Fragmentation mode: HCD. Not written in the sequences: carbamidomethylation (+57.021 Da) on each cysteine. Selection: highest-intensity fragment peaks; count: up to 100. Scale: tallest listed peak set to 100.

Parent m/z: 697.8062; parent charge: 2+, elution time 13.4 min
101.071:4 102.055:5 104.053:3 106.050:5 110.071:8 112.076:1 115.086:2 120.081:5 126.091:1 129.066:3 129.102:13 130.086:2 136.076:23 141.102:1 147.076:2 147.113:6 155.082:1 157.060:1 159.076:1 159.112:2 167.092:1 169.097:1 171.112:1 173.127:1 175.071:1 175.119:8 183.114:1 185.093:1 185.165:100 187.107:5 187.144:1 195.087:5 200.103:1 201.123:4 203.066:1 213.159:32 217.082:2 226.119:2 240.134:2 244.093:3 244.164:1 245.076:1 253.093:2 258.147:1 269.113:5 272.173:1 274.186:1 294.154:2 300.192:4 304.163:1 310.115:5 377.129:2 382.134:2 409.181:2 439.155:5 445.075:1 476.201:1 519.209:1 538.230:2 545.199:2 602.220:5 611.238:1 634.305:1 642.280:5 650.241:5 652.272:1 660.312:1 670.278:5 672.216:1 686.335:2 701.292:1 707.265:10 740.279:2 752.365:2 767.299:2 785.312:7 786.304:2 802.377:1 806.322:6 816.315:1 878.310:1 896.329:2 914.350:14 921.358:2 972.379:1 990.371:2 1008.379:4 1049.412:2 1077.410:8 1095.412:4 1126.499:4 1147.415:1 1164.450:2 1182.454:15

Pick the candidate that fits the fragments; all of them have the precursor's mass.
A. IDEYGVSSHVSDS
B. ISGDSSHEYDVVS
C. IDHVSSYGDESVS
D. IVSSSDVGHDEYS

D, namely IVSSSDVGHDEYS. Matches (b and y ions) = 2 for A, 3 for B, 2 for C and 10 for D.

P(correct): 99%
Matched peaks:
a(2)	185.165
b(2)	213.159
Y immonium	136.076
y(11)	1182.454
y(6)	707.265
y(10)-H2O	1077.410
H immonium	110.071
internal GHD	310.115
internal VS	187.107
internal GHDE	439.155
y(2)	269.113
E immonium	102.055
internal GH	195.087
y(5)	650.241
y(1)	106.050
b(11)	1126.499
b(3)	300.192
y(10)	1095.412
internal HD	253.093
internal VS-CO	159.112
y(9)-H2O	990.371
y(11)-H2O	1164.450
internal DE-CO	217.082
y(8)	921.358
internal VGH	294.154
internal DVGH	409.181
internal SSSD	377.129
internal SS-CO	147.076
internal HDEY	545.199
internal HDE	382.134
internal GH-CO	167.092
internal VS-H2O	169.097
internal SS	175.071
internal SD	203.066
internal DE	245.076
internal SS-H2O	157.060